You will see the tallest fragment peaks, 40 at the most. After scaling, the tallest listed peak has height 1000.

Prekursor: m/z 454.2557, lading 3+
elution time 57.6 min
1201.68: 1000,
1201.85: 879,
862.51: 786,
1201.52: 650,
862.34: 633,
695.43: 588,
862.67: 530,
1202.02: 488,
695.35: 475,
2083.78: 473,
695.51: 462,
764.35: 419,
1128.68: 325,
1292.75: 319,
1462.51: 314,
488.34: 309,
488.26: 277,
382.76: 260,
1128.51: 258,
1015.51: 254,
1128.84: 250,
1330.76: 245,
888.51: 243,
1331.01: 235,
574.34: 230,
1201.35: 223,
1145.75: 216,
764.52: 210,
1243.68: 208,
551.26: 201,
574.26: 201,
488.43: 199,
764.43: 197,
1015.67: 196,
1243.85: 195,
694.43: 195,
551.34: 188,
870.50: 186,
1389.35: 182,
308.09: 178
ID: none found
Measured neutral mass: 1359.745 Da

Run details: The study's record names Mycoplasmoides genitalium G37 and Mycoplasma mycoides subsp. capri str. GM12. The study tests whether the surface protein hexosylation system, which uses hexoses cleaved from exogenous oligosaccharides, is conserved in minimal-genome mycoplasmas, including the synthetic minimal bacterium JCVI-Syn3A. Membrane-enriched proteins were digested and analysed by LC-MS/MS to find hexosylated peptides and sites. The digestion used trypsin. Instrument: LTQ Orbitrap Velos Pro. Fragments were measured at unit resolution, so match them within 0.5 m/z.